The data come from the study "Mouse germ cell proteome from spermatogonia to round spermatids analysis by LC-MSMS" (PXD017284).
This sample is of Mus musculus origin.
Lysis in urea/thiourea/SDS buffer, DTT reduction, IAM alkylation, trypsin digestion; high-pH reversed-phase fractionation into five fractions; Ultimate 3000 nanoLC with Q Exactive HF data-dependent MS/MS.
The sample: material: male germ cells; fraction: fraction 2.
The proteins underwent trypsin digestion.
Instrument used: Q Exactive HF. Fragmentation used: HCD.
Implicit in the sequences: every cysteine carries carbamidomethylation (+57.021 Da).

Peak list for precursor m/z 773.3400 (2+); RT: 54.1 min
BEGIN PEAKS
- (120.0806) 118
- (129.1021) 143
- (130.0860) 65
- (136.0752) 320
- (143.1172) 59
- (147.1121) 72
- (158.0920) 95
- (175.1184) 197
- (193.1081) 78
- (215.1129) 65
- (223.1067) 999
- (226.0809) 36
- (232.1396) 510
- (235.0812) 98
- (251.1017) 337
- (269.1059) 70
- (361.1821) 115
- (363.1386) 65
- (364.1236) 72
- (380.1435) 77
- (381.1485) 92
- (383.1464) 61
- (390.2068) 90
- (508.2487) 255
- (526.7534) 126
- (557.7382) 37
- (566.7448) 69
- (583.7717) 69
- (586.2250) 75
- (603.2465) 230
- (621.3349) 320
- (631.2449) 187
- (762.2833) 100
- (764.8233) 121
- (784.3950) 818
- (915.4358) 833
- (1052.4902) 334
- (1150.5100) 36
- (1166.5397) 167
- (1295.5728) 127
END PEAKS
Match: SYENHMYLFEGR
Confidence: 0.99
Calculated mass: 1544.6718 Da | Error: -4.1 ppm | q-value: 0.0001 | From protein: Chromodomain-helicase-DNA-binding protein 1-like (Chd1l, Q9CXF7) | Observed mass: 1544.665 Da | Order not shown by the fragments: S1-Y2
Fragment ions: 120.0806 imm. F; 136.0752 imm. Y; 158.0920 y1-NH3; 175.1184 y1; 215.1129 y2-NH3; 223.1067 a2; 232.1396 y2; 251.1017 b2; 269.1059 internal HM; 361.1821 y3; 363.1386 internal ENH-H2O; 380.1435 b3; 381.1485 internal ENH; 383.1464 internal NHM; 508.2487 y4; 526.7534 y8²⁺; 583.7717 y9²⁺; 603.2465 a5; 621.3349 y5; 631.2449 b5; 762.2833 b6; 764.8233 precursor-NH3²⁺; 784.3950 y6; 915.4358 y7; 1052.4902 y8; 1166.5397 y9; 1295.5728 y10